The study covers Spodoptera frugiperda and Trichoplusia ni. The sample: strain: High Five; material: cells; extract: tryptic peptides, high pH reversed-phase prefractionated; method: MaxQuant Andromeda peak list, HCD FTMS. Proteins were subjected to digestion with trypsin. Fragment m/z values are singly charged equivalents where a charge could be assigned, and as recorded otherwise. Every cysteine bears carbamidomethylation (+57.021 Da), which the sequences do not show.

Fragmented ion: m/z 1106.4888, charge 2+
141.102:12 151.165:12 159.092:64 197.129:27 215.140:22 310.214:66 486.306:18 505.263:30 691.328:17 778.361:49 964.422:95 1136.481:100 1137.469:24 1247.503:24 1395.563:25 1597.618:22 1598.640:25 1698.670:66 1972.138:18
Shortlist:
1) LTLWTSDMQGDGESGETEQK: 90%
PTMs: none
Elemental formula: C91H142N24O38S
Precursor mass error: -0.3 ppm
Explained intensity: 85%
Neutral mass: 2210.963 Da
Order taken from the database: L1-T2, L3-W4, S6-D7, M8-Q9, G10-D11, G12-E13, G15-E16, T17-K20
Interpreted peaks:
| m/z | ion |
|---|---|
| 159.092 | imm. W |
| 197.129 | b2-H2O+ |
| 215.140 | b2+ |
| 310.214 | b3-H2O+ |
| 505.263 | y4+ |
| 691.328 | y6+ |
| 778.361 | y7+ |
| 964.422 | y9+ |
| 1136.481 | y11+ |
| 1247.503 | y12-NH3+ |
| 1395.563 | y13+ |
| 1597.618 | y15+ |
| 1698.670 | y16+ |